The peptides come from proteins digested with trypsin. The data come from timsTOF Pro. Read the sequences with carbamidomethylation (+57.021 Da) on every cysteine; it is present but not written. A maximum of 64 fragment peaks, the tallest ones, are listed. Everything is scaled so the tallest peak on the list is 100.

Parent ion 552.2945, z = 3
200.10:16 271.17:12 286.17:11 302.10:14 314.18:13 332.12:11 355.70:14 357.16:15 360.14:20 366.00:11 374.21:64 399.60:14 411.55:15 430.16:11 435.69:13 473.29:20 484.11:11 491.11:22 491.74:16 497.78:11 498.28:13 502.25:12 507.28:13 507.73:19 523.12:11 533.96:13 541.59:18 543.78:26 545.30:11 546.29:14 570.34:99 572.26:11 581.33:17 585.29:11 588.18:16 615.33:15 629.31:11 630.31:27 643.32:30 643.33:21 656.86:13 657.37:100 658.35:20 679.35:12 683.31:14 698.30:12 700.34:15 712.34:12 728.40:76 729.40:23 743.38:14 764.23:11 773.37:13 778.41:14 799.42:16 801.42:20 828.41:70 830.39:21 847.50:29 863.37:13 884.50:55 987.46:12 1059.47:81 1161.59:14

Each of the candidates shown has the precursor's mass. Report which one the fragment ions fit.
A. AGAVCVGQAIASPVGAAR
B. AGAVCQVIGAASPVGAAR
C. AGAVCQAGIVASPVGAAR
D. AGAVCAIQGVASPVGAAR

Selected: D, AGAVCAIQGVASPVGAAR. Matched b and y ions by option: 6 for A, 7 for B, 7 for C and 9 for D.

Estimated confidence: high, 99%
What each peak is: 374.21 [y4], 473.29 [y5], 570.34 [y6], 657.37 [y7], 728.40 [y8], 884.50 [y10], 200.10 [b3], 643.32 [b7], 828.41 [b9], 355.70 [y8-H2O++], 497.78 [y11-H2O++], 615.33 [a7], 546.29 [precursor-H2O+++], 498.28 [y11-H2O++ iso1]